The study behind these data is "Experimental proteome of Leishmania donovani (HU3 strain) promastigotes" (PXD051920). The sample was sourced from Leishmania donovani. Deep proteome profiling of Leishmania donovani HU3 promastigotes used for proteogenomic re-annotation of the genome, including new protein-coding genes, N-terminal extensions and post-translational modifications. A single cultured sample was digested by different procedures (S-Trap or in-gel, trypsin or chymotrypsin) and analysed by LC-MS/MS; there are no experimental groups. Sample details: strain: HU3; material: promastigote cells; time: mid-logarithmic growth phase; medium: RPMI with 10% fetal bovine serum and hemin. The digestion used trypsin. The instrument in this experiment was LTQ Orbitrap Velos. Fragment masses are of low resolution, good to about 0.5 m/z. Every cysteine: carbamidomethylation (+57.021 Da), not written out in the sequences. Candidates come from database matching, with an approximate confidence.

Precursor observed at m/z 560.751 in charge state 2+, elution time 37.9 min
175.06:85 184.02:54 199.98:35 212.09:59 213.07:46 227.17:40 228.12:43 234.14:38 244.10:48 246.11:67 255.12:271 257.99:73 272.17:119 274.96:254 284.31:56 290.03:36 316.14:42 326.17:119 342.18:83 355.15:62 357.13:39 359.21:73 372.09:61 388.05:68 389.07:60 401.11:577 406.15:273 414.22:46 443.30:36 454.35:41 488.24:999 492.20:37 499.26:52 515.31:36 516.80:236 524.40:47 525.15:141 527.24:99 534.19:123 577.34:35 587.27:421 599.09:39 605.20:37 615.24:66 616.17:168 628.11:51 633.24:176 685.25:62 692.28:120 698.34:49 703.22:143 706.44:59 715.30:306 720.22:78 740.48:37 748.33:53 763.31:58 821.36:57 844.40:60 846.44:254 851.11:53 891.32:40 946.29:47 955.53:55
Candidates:
* CNMQVSPER (almost certain, 99%)
Formula: C43H73N15O16S2; Calculated monoisotopic mass: 1119.4801 Da; Intensity explained: 60%; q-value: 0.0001
Ion assignments:
m/z 175.06: y1
m/z 257.99: b2-NH3
m/z 274.96: b2
m/z 388.05: b3-H2O
m/z 401.11: y3
m/z 406.15: b3
m/z 488.24: y4
m/z 534.19: b4
m/z 587.27: y5
m/z 605.20: a5
m/z 615.24: b5-H2O
m/z 616.17: b5-NH3
m/z 633.24: b5
m/z 692.28: a6
m/z 698.34: y6-NH3
m/z 703.22: b6-NH3
m/z 715.30: y6
m/z 720.22: b6
m/z 846.44: y7
m/z 946.29: b8